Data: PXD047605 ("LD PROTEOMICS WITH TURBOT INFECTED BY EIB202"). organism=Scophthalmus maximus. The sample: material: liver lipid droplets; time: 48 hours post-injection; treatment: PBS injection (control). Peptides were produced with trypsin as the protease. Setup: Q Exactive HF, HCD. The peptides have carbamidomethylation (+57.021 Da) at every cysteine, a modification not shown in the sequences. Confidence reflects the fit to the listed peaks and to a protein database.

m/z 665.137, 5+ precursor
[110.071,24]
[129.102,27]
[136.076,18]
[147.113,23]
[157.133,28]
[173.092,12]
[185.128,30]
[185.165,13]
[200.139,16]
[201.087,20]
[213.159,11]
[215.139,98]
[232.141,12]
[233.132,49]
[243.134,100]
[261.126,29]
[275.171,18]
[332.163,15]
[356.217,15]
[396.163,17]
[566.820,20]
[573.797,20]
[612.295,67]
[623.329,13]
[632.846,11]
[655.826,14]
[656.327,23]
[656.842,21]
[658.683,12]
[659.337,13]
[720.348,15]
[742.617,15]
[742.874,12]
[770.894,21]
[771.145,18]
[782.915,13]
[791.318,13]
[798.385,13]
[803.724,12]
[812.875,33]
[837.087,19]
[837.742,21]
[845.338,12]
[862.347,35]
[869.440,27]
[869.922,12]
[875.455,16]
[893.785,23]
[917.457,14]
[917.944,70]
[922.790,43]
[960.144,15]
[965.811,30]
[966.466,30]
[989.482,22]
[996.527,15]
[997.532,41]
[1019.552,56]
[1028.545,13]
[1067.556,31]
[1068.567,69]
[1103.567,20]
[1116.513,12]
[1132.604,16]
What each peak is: 147.11 y1 +K, 275.17 y2 +Q, 812.88 y14++, 917.94 y16++ +PL, 612.30 y16+++, 837.09 y22+++, 893.79 y24+++ +GL, 922.79 y25+++ +S, 965.81 y26+++ +E, 989.48 y27+++ +A, 243.13 b2 +LE, 356.22 b3 +L, 129.10 y1-H2O, 215.14 a2, 110.07 Imm-H
Candidate sequences:
1. LELAESGLTSHLHVPLGEN[+0.9840]SVHECSVHIQK [leaning, 70%]